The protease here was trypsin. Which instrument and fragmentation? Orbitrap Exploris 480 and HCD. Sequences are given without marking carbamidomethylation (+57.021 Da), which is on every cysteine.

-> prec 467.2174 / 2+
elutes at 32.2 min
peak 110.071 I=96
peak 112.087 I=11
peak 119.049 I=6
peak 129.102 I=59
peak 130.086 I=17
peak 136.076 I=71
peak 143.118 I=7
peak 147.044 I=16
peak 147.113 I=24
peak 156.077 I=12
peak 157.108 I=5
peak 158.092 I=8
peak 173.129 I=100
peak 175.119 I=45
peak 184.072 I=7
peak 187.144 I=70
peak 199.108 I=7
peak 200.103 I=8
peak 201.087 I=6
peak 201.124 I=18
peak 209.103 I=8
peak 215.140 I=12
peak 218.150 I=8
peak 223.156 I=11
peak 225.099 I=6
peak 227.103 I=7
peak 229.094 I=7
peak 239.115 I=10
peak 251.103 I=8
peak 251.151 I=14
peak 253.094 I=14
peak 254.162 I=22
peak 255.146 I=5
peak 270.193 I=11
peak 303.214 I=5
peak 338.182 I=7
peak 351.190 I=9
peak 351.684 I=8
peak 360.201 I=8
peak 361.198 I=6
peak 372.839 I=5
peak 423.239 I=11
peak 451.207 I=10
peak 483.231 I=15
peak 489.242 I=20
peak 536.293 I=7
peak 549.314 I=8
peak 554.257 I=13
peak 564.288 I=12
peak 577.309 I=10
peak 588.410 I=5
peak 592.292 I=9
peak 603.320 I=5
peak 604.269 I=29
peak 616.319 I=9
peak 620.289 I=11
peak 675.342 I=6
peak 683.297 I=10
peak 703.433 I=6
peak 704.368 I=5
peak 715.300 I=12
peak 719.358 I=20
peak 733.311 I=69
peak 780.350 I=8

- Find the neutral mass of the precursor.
  From (m/z − 1.00728) × 2 we get 932.420 Da.

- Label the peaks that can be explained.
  {"y1 +R": 175.119, "y3 +NA": 360.201, "y4 +E": 489.242, "y5 +D": 604.269, "y6 +E": 733.311, "b2 +SL": 201.124, "y1-18": 157.108, "y1-17": 158.092, "y6-18": 715.300, "a2": 173.129, "imm R-17": 112.087}

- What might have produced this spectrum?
  SLEDENAR
Match probability: 0.99

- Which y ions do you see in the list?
  y1, y3, y4, y5 and y6.

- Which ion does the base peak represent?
  m/z 173.129 represents a2, namely the first 2 residues (SL), charge 1+, minus CO.